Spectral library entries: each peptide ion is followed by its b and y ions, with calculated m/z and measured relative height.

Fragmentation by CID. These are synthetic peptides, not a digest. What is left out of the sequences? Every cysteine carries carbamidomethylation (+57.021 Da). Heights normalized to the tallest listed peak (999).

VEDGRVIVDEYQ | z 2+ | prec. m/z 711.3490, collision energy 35
229.118  10 (b2), 310.140  330 (y2)
344.145  30 (b3), 385.214  20 (b7^2)
439.182  50 (y3), 492.261  10 (b9^2)
539.780  20 (y9^2), 554.209  380 (y4)
556.783  80 (b10^2), 557.268  100 (b5)
597.293  30 (y10^2), 638.314  180 (b11^2)
653.278  340 (y5), 656.336  120 (b6)
661.815  30 (y11^2), 766.362  100 (y6)
769.420  549 (b7), 865.430  40 (y7)
868.489  999 (b8), 983.516  260 (b9)
1078.553  40 (y9), 1112.558  450 (b10)
1193.580  80 (y10), 1275.622  529 (b11)

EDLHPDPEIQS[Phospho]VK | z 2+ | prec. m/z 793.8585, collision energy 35
245.077  30 (b2), 246.181  40 (y2)
354.153  20 (b6^2), 392.186  40 (y6^2)
413.180  110 (y3), 440.712  40 (y7^2)
467.201  190 (b8^2), 495.220  579 (b4)
498.226  50 (y8^2), 523.743  70 (b9^2)
541.238  50 (y4), 546.752  40 (y9^2)
587.772  50 (b10^2), 592.273  50 (b5)
615.282  210 (y10^2), 654.322  130 (y5)
671.824  649 (y11^2), 707.299  559 (b6)
720.806  50 (b12^2), 729.337  370 (y12^2)
783.365  120 (y6), 880.418  959 (y7)
933.395  80 (b8), 995.445  220 (y8)
1046.479  70 (b9), 1092.497  999 (y9)
1174.537  40 (b10), 1229.556  10 (y10)
1341.536  20 (b11), 1342.640  90 (y11)
1440.604  30 (b12)

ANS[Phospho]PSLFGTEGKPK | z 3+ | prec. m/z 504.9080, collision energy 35
186.087  210 (b2), 215.145  20 (y4^2)
244.166  80 (y2), 279.666  20 (y5^2)
330.190  100 (y6^2), 353.086  210 (b3)
358.701  220 (y7^2), 372.261  20 (y3)
429.282  340 (y4), 432.235  220 (y8^2)
450.138  10 (b4), 488.777  110 (y9^2)
532.293  180 (y10^2), 537.170  10 (b5)
558.325  210 (y5), 580.819  999 (y11^2)
635.279  40 (b12^2), 650.255  100 (b6)
659.372  70 (y6), 664.318  809 (y12^2)
683.806  40 (b13^2), 716.394  160 (y7)
721.340  150 (y13^2), 797.323  30 (b7)
854.344  20 (b8), 863.462  30 (y8)

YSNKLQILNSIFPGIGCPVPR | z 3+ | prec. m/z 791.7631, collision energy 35
272.172  50 (y2), 428.229  10 (y8^2)
468.293  140 (y4), 476.755  450 (y9^2)
493.241  30 (b4), 537.801  10 (b9^2)
550.289  579 (y10^2), 581.317  110 (b10^2)
606.325  40 (b5), 628.324  200 (y5)
637.859  160 (b11^2), 650.348  20 (y12^2)
685.345  420 (y6), 707.369  20 (y13^2)
711.393  360 (b12^2), 734.383  60 (b6)
759.919  60 (b13^2), 763.911  50 (y14^2)
798.429  50 (y7), 820.453  20 (y15^2)
844.972  250 (b15^2), 847.467  100 (b7)
855.451  110 (y8), 873.483  80 (b16^2)
884.482  20 (y16^2), 952.503  999 (y9)
953.498  539 (b17^2), 960.551  60 (b8)
1002.025  10 (b18^2), 1051.559  160 (b19^2)
1062.093  10 (y19^2), 1074.594  40 (b9)
1099.572  490 (y10), 1161.626  30 (b10)
1212.656  20 (y11), 1274.710  170 (b11)
1299.688  10 (y12), 1413.731  10 (y13)
1421.779  190 (b12)

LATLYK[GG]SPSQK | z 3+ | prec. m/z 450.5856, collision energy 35
147.113  20 (y1), 185.128  160 (b2)
230.132  110 (y4^2), 273.648  60 (y5^2)
275.171  10 (y2), 286.176  40 (b3)
362.203  30 (y3), 394.717  200 (y6^2)
399.260  30 (b4), 402.734  80 (b6^2)
459.256  360 (y4), 476.248  280 (y7^2)
494.777  10 (b8^2), 532.790  70 (y8^2)
546.288  320 (y5), 562.324  60 (b5)
583.314  999 (y9^2), 602.322  20 (b10^2)
618.833  260 (y10^2), 788.426  10 (y6)
804.461  10 (b6), 891.493  10 (b7)
951.489  10 (y7)